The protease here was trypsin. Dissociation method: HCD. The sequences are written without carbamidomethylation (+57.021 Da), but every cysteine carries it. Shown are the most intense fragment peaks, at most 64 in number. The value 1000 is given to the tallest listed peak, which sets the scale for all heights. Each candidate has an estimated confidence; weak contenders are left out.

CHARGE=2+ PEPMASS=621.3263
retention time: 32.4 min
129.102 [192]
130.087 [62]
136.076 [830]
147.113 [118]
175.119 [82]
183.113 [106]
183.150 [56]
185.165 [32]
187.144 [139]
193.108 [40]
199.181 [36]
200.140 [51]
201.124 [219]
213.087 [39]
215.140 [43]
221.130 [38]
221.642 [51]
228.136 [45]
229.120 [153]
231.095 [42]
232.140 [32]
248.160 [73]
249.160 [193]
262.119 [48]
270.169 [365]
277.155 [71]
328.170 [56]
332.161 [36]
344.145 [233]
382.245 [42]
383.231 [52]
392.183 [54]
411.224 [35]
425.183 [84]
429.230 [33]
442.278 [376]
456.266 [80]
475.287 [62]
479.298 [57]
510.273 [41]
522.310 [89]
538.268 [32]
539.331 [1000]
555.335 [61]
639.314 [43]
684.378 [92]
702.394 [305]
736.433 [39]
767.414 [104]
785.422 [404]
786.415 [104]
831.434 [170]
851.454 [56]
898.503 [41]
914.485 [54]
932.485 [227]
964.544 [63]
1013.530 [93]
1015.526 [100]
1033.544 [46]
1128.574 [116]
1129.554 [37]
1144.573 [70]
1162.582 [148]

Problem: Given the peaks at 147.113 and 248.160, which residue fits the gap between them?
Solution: The spacing comes out at 101.047. That corresponds to threonine (T), residue mass 101.048.

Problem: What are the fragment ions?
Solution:
mz,ion
147.11,y1 +K
248.16,y2 +T
475.29,y4 +NI
785.42,y6 +YF
898.50,y7 +I
1013.53,y8 +D
229.12,b2 +LD
344.15,b3 +D
129.10,y1-H2O
130.09,y1-NH3
767.41,y6-H2O
201.12,a2
392.18,internal-DIY
425.18,internal-YFN
538.27,internal-IYFN
136.08,immonium Y

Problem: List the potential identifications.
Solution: LDDIYFNITK
Estimated probability: 0.99
Probable second peptide in the scan: KPMVVETFTEYPPLGR/3 at m/z 622.00, with y1 175.12, y2 232.14, y4 442.28, b4 456.27, y5 539.33, b5 555.34, b6 684.38, y6 702.39, y7 831.43, b8 932.49, b9 1033.54, b10 1162.58